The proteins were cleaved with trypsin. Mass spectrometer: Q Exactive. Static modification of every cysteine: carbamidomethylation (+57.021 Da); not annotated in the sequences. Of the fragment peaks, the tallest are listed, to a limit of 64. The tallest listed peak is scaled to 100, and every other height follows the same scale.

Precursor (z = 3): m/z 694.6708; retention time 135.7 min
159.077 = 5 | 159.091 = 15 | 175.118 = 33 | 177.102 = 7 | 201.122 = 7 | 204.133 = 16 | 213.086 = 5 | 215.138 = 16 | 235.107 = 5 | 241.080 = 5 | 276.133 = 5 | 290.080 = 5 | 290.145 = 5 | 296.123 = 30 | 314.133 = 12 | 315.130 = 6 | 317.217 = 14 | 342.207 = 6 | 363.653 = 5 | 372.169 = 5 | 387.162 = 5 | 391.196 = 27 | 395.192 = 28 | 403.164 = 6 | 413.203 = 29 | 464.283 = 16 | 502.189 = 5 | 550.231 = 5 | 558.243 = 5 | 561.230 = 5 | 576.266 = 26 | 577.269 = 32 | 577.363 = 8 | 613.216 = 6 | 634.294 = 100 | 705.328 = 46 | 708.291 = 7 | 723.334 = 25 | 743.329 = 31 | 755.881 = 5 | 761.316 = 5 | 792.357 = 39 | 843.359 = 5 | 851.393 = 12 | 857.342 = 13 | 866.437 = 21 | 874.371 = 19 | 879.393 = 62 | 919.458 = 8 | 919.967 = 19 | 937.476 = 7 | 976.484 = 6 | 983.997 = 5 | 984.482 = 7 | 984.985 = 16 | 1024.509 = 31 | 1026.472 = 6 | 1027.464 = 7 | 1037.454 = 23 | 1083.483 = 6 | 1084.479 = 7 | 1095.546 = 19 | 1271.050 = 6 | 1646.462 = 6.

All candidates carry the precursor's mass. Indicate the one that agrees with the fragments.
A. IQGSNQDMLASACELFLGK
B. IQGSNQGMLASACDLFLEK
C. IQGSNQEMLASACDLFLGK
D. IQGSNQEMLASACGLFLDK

Choice A, IQGSNQDMLASACELFLGK. Matched b and y fragment ions: 10 for A, 0 for B, 4 for C and 0 for D.

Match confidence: 0.99
Interpreted peaks: 204.13: y2, 317.22: y3, 387.16: internal QGSN, 403.16: internal CEL, 464.28: y4, 550.23: internal CELF, 577.36: y5, 743.33: b7, 857.34: b8-NH3, 866.44: y7, 874.37: b8, 919.46: y8-H2O, 937.48: y8, 1024.51: y9, 1095.55: y10